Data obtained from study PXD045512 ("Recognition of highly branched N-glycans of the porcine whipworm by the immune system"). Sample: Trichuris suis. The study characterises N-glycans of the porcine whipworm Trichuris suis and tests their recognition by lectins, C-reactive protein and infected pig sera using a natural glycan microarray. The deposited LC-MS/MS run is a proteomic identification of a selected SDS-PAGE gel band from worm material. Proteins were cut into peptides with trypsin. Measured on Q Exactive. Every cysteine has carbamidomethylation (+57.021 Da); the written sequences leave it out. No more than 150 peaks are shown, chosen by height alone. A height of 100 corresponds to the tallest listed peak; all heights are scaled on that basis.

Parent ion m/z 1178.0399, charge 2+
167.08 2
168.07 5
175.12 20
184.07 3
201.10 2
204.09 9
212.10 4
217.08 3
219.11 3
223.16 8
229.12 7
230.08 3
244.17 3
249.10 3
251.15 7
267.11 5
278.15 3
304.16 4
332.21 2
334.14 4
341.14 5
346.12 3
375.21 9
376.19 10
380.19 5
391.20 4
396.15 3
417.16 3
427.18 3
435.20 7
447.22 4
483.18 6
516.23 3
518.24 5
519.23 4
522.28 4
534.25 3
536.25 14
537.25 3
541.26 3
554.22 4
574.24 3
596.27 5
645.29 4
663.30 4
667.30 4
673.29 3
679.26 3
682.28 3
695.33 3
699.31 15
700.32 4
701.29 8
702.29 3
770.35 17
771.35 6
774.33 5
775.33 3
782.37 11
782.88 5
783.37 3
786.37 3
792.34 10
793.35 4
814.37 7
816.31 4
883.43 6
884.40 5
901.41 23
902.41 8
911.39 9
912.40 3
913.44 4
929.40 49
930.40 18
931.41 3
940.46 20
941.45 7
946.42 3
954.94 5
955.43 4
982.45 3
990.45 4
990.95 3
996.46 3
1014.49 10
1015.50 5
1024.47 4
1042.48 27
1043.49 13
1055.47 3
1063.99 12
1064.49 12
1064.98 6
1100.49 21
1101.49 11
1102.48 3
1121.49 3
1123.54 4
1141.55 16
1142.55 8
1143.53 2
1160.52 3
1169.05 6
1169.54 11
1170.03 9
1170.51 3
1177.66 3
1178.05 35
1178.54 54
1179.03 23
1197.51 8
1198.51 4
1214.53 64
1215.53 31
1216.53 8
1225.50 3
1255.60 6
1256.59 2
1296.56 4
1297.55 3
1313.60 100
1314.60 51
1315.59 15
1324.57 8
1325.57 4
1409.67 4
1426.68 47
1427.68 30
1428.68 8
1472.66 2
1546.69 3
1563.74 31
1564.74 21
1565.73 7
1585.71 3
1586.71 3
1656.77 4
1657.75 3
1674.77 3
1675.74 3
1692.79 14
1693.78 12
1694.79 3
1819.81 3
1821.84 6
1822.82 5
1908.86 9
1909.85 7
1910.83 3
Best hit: LDFASEEHIVNCGLAYTMER (very high, 99%)
Modified residues: only the fixed ones; Calculated monoisotopic mass: 2354.0671 Da; Precursor mass error: -0.8 ppm; Intensity explained: 75%; Bonds covered: 19 of 19; Order not shown by the fragments: none
Peak annotations:
y1 175.12
y2 304.16
y3 435.20
y4 536.25
y5 699.31
y6 770.35
y7 883.43
y8 940.46
y9 1100.49
y10 1214.53
y11 1313.60
y12 1426.68
y13 1563.74
y13^2 782.37
y14 1692.79
y15 1821.84
y16 1908.86
y16^2 954.94
y17^2 990.45
y18^2 1063.99
y19^2 1121.49
b2 229.12
b3 376.19
b4 447.22
b5 534.25
b6 663.30
b7 792.34
b8 929.40
b9 1042.48
b10 1141.55
b11 1255.60
b13 1472.66
b15 1656.77
y4-H2O 518.24
y4-NH3 519.23
y5-NH3 682.28
y10-NH3 1197.51
y11-NH3 1296.56
y12-NH3 1409.67
y14-H2O 1674.77
y14-NH3 1675.74
y16-NH3^2 946.42
b6-H2O 645.29
b7-H2O 774.33
b8-H2O 911.39
b9-H2O 1024.47
b10-H2O 1123.54
b16-H2O^2 901.41
a9 1014.49
precursor-H2O^2 1169.05
precursor-NH3^2 1169.54
SE internal 217.08
FA internal 219.11
HI-CO internal 223.16
EH-H2O internal 249.10
HI internal 251.15
EH internal 267.11
DFA internal 334.14
SEE internal 346.12
EHI internal 380.19
EEH internal 396.15
ASEE internal 417.16
SEEH internal 483.18
y4 M+1 537.25
y5 M+1 700.32
y6 M+1 771.35
y13^2 M+1 782.88
b7 M+1 793.35
b8-H2O M+1 912.40
b8 M+1 930.40
b8 M+2 931.41
y8 M+1 941.45
y17^2 M+1 990.95
a9 M+1 1015.50
b9 M+1 1043.49
y18^2 M+1 1064.49
y18^2 M+2 1064.98
y9 M+1 1101.49
b10 M+1 1142.55
y10-NH3 M+1 1198.51
y10 M+1 1215.53
y10 M+2 1216.53
y11 M+1 1314.60
y11 M+2 1315.59
y12 M+1 1427.68
y12 M+2 1428.68
y13 M+1 1564.74
y14 M+1 1693.78
y14 M+2 1694.79